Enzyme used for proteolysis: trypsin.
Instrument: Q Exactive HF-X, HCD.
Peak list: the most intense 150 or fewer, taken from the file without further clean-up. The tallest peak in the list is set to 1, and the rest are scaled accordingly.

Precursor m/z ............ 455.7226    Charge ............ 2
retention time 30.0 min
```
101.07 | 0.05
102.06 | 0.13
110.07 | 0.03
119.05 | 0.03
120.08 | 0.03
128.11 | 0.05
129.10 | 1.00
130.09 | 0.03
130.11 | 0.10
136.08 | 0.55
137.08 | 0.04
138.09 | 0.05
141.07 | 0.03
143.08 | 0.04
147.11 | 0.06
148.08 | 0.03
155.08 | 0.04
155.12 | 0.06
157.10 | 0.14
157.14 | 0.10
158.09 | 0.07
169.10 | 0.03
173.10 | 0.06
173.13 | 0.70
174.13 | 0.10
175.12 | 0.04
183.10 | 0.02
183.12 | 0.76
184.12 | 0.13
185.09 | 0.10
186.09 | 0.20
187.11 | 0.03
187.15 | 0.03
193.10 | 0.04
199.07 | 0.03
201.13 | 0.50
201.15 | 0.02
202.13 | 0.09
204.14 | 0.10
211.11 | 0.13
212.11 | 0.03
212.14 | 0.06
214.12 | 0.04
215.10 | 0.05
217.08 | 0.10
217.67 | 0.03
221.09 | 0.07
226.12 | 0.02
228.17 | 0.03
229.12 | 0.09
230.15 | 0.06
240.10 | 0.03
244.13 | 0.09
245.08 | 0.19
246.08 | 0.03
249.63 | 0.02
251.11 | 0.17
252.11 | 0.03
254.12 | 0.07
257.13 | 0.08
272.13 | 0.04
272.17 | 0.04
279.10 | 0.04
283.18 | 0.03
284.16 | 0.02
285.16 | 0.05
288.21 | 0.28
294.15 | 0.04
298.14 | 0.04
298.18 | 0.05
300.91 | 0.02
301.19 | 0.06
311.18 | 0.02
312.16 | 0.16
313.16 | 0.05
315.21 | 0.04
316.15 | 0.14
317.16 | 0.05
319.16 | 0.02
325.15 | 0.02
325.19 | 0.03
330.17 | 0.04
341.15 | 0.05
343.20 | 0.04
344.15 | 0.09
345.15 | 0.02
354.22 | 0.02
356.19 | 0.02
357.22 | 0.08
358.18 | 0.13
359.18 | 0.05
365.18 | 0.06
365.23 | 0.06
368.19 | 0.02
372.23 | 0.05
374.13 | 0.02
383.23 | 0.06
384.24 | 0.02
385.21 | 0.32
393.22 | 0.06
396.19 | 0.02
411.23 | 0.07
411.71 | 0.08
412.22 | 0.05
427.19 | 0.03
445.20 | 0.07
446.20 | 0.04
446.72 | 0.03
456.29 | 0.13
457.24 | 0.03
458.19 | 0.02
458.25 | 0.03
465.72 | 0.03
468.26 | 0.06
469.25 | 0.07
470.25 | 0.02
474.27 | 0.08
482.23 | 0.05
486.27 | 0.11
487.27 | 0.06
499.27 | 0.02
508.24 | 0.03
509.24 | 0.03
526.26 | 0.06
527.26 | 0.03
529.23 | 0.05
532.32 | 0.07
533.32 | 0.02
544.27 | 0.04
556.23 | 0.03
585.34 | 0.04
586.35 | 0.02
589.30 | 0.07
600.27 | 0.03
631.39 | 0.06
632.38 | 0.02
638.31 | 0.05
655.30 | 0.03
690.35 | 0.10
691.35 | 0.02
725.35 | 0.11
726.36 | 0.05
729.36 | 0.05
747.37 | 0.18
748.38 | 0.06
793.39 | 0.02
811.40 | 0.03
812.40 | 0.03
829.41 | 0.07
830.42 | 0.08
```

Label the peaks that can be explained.
y1 +R 175.12 | y2 +L 288.21 | y4 +AD 474.27 | y5 +D 589.30 | y6 +T 690.35 | y7 +G 747.37 | b2 +YG 221.09 | y1-NH3 158.09 | y7-H2O 729.36 | a2 193.10 | a3 294.15 | p-H2O^2 446.72 | imm Y 136.08 | imm Y isotope 137.08 | y6 isotope 691.35 | y7 isotope 748.38

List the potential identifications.
YGTDADLR (very high, 99%)